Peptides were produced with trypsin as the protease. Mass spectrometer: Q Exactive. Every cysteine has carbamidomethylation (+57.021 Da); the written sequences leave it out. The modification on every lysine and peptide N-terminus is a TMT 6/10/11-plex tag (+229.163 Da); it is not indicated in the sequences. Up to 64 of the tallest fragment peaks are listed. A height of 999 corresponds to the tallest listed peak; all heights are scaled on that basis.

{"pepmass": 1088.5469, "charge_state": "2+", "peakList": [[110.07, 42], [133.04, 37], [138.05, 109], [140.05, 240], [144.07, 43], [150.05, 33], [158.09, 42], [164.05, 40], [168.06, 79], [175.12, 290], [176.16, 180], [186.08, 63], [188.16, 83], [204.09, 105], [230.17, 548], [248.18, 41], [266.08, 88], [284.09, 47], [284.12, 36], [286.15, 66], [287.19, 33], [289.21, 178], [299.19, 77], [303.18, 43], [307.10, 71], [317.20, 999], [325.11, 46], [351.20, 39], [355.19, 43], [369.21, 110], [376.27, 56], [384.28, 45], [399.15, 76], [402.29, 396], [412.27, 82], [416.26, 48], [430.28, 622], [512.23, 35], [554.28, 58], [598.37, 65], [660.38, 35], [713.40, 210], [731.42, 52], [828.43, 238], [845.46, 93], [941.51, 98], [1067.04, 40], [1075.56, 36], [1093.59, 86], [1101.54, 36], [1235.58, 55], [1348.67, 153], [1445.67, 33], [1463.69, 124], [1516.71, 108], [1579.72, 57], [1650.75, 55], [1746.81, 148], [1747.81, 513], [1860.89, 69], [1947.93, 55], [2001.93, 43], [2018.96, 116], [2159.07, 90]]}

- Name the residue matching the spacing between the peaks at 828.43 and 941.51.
  A difference of 113.08 is observed; it matches leucine or isoleucine (L/I), residue mass 113.08.

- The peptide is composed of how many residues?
  Length: 17 residues.

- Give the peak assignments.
  133.04 = C(cam) immonium | 158.09 = y1-NH3 | 175.12 = y1 | 230.17 = whole tag | 284.12 = internal PAD | 286.15 = y2-NH3 | 289.21 = a1 | 303.18 = y2 | 317.20 = b1 | 399.15 = internal PADD | 402.29 = a2 | 412.27 = b2-H2O | 416.26 = y3 | 430.28 = b2 | 512.23 = internal PADDL | 598.37 = b4 | 660.38 = y5 | 713.40 = b5 | 731.42 = y6 | 828.43 = b6 | 845.46 = y7 | 941.51 = b7 | 1075.56 = y9 | 1101.54 = b8 | 1235.58 = y10 | 1348.67 = y11 | 1445.67 = b11 | 1463.69 = y12 | 1516.71 = b12 | 1746.81 = y15

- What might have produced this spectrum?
    SLPADDLCTENAIMLQR	99%